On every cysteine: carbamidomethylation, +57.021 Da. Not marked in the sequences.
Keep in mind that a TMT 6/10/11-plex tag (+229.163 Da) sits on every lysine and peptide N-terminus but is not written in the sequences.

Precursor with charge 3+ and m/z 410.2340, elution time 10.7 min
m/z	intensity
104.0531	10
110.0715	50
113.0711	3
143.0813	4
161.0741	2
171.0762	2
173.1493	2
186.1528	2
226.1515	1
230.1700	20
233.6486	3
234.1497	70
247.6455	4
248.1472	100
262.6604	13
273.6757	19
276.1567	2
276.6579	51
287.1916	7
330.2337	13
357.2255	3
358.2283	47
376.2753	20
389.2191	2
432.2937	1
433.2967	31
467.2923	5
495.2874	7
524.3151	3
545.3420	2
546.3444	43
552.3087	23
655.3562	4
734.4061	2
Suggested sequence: GAHGMP[+15.9949]GK (99%)
Modifications: oxidation on P6 | Chemical formula: C47[13C]8H91N13[15N]2O14S | Theoretical neutral mass: 1227.6800 Da | Mass error: +0.2 ppm | Intensity explained: 80% | Bonds covered: 7 of 7 | From protein: Collagen alpha-2(V) chain (COL5A2, P05997) | Position in protein: 357-364 | Measured neutral mass: 1227.680 Da | Order taken from the database: none
Assignments: 104.0531 -> imm M; 110.0715 -> imm H; 143.0813 -> int. P[+15.9949]G-CO; 171.0762 -> int. P[+15.9949]G; 230.1700 -> tag ion; 248.1472 -> b3++; 273.6757 -> y3++; 276.6579 -> b4++; 287.1916 -> b1; 330.2337 -> a2; 358.2283 -> b2; 376.2753 -> y1; 433.2967 -> y2; 467.2923 -> a3; 495.2874 -> b3; 524.3151 -> a4; 546.3444 -> y3; 552.3087 -> b4; 734.4061 -> y5

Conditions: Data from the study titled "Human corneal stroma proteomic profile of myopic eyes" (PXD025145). The sample was prepared from Homo sapiens. Cross-sectional case-control study comparing the corneal stroma proteome of eyes with low versus high myopia, using lenticules removed during small incision lenticule extraction surgery. Nine eyes per group were pooled into three mixtures per group, labelled with TMT and analysed together in one multiplex split into fractions; key proteins were validated by PRM. The sample: run type: fraction series; material: corneal stroma tissue (surgical lenticule); clinical group: myopia; tmt channels: low myopia (3 pools) and high myopia (3 pools); fraction: fraction 11. Protein cleavage by trypsin. Tandem mass spectra were obtained on Q Exactive by means of HCD fragmentation.